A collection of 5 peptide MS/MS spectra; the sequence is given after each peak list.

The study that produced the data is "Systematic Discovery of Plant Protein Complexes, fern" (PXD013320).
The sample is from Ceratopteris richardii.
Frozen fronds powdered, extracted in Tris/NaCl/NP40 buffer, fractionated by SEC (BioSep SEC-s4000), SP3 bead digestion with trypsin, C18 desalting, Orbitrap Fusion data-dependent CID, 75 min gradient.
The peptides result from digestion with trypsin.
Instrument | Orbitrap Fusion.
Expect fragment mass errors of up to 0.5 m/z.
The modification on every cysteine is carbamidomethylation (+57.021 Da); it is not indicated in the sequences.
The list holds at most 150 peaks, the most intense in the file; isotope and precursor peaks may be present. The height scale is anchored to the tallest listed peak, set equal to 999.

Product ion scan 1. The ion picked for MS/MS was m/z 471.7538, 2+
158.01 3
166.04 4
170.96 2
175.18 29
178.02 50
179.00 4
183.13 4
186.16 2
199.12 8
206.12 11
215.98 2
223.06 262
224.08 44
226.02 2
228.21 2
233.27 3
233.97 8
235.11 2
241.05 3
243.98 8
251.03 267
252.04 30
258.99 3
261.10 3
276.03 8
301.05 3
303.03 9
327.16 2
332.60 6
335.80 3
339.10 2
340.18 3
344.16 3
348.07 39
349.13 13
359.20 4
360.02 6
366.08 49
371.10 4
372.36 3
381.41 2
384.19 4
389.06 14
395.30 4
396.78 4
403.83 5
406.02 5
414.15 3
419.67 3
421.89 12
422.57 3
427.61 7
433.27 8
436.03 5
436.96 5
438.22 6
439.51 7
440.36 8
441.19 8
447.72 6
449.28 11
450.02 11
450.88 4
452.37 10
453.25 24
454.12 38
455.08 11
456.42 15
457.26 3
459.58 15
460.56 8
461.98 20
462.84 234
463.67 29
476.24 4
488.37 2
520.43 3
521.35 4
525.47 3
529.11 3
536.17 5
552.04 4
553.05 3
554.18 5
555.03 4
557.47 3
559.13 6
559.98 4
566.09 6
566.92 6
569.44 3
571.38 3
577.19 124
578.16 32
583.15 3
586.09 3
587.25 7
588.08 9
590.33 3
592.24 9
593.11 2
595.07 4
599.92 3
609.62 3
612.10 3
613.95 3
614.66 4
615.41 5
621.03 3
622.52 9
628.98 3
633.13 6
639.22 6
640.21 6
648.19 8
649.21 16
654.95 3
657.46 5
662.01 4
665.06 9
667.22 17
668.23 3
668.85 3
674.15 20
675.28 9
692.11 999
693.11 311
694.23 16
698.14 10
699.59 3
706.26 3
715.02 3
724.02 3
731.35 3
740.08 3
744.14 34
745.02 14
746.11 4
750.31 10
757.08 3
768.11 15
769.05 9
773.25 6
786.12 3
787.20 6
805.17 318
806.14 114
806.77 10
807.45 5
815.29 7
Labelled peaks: 175.18 [y1], 577.19 [y5], 692.11 [y6], 805.17 [y7], 251.03 [b2], 366.08 [b3], 348.07 [b3-H2O], 223.06 [a2], 462.84 [precursor-H2O^2], 578.16 [y5 M+1], 693.11 [y6 M+1], 806.14 [y7 M+1]
Plausible peptides:
1) HIDTSLTR, probability 99%
Explained intensity: 73%

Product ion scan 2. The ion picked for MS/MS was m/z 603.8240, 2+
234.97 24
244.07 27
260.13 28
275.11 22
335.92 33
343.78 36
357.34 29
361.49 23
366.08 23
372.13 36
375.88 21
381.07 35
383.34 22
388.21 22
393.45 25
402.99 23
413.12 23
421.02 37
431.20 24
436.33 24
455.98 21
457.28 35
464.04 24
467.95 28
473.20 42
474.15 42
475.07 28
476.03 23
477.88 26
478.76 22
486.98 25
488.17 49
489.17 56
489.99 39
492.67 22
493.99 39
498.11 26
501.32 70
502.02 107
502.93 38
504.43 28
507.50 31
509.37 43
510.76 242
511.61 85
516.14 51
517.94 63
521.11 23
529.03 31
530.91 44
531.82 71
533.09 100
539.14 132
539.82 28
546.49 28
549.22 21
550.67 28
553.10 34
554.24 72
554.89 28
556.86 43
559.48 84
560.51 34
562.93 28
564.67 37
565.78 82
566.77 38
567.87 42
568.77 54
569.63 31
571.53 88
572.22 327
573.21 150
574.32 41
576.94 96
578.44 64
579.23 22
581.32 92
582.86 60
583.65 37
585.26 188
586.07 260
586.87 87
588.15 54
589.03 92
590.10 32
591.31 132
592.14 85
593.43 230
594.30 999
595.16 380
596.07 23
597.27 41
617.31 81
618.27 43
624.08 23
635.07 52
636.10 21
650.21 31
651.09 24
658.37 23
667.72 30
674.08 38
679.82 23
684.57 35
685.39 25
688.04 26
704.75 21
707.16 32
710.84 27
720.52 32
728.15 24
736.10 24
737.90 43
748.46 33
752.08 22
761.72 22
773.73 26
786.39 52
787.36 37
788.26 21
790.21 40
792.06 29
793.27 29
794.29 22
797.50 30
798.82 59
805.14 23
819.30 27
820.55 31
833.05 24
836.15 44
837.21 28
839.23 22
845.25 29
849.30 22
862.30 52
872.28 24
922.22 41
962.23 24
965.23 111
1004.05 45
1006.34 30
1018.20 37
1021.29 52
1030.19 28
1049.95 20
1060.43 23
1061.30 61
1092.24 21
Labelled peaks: 275.11 [y2], 388.21 [y3], 572.22 [y5], 510.76 [y9^2], 819.30 [b8], 502.02 [y9-H2O^2], 617.31 [b6-H2O], 573.21 [y5 M+1], 618.27 [b6-H2O M+1]
Plausible peptides:
1) VSSM(ox)TIPSLQK, probability 98%
Explained intensity: 12%

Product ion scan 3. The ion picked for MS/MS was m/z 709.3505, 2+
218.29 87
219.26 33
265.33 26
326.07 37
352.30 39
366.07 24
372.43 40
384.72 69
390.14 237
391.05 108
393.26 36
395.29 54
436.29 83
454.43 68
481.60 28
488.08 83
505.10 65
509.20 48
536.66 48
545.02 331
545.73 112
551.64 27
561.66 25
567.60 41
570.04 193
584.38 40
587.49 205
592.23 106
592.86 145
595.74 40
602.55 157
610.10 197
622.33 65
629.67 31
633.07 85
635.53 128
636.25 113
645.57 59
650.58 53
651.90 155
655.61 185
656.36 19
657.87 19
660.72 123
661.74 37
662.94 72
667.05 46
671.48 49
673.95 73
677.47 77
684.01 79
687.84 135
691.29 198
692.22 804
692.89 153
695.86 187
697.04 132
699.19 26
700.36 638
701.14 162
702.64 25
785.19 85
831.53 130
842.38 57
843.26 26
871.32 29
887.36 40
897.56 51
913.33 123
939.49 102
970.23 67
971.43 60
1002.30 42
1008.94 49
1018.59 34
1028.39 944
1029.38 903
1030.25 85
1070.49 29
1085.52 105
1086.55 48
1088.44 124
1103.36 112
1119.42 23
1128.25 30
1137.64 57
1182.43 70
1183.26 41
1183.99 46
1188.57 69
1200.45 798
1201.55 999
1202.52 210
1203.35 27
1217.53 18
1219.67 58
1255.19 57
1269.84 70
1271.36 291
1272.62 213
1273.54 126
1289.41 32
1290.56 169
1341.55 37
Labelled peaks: 390.14 [y4], 505.10 [y5], 633.07 [y7], 1088.44 [y11], 545.02 [y11^2], 1217.53 [y12], 785.19 [b7], 842.38 [b8], 913.33 [b9], 1028.39 [b10], 1085.52 [b11], 1200.45 [b12], 1271.36 [b13], 636.25 [b13^2], 488.08 [y5-NH3], 1070.49 [y11-H2O], 1182.43 [b12-H2O], 700.36 [precursor-H2O^2], 843.26 [b8 M+1], 1086.55 [b11 M+1], 1183.26 [b12-H2O M+1]
Plausible peptides:
1) SLETRPTGADGDAK, probability 99%
Explained intensity: 32%

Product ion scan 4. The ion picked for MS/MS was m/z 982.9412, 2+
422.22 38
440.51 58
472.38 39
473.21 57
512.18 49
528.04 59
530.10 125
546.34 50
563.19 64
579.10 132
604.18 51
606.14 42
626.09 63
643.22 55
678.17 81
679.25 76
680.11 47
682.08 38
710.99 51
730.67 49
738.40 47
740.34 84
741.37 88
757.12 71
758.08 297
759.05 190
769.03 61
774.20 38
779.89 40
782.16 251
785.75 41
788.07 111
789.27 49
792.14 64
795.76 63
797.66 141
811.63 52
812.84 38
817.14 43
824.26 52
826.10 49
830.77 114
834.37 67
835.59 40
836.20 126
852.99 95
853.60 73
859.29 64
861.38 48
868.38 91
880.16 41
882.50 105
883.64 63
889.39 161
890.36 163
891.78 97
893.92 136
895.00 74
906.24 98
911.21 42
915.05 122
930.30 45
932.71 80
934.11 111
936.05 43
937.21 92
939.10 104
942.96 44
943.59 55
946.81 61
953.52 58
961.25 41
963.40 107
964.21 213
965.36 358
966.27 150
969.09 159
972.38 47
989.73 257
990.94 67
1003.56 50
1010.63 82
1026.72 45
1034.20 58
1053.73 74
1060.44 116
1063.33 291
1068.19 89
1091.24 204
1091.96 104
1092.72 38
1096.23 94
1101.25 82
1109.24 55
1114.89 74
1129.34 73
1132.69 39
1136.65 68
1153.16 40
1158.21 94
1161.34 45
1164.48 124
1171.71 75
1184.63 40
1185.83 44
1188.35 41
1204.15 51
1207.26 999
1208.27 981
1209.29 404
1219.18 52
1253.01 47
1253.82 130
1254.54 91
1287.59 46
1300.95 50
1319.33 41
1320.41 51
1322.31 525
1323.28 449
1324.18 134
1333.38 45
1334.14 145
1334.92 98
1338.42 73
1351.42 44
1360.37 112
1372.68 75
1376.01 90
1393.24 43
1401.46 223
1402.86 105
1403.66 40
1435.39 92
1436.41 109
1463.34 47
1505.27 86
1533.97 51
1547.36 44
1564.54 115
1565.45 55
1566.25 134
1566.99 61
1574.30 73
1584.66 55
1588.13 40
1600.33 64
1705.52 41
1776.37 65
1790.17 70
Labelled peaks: 563.19 [y5], 678.17 [y6], 906.24 [y8], 963.40 [y9], 1207.26 [y11], 1322.31 [y12], 1435.39 [y13], 1564.54 [y14], 530.10 [b5], 643.22 [b6], 758.08 [b7], 759.05 [b7 M+1], 1323.28 [y12 M+1], 1565.45 [y14 M+1]
Plausible peptides:
1) DDGIELDPFGDLDTASER, probability 99%
Explained intensity: 21%

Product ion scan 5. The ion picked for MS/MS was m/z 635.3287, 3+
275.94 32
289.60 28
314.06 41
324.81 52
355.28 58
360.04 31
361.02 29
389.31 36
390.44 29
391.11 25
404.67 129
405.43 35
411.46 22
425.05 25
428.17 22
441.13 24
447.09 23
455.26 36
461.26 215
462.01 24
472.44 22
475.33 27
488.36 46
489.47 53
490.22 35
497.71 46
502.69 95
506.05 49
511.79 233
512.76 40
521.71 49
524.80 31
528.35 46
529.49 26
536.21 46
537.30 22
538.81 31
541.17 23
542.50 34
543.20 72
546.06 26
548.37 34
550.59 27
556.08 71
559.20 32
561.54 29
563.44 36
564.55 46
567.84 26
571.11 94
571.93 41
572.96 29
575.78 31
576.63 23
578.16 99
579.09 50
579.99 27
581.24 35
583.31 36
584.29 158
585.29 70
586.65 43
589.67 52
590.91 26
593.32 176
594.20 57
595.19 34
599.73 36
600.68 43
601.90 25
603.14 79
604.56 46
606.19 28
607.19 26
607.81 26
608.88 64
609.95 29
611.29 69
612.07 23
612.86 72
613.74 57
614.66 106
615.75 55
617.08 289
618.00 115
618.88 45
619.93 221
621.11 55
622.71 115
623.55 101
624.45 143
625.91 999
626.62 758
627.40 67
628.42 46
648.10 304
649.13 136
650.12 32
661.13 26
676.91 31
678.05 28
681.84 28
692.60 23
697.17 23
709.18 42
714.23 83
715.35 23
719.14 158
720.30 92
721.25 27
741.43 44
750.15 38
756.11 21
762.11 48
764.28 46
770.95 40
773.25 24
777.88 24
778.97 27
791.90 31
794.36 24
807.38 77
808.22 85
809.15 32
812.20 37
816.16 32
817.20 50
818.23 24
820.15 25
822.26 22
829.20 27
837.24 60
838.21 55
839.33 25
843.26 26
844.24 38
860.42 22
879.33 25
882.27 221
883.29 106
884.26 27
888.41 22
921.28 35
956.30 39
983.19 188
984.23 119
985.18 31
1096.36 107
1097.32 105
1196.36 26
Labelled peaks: 648.10 [y6], 719.14 [y7], 882.27 [y8], 983.19 [y9], 1096.36 [y10], 441.13 [b5], 578.16 [b6], 709.18 [b7], 808.22 [b8], 404.67 [b8^2], 921.28 [b9], 461.26 [b9^2], 511.79 [b10^2], 593.32 [b11^2], 502.69 [b10-H2O^2], 584.29 [b11-H2O^2], 579.09 [b6 M+1], 649.13 [y6 M+1], 720.30 [y7 M+1], 809.15 [b8 M+1], 883.29 [y8 M+1], 984.23 [y9 M+1]
Plausible peptides:
1) SGKPAHMVLTYAPAGFEK, probability 99%
Explained intensity: 27%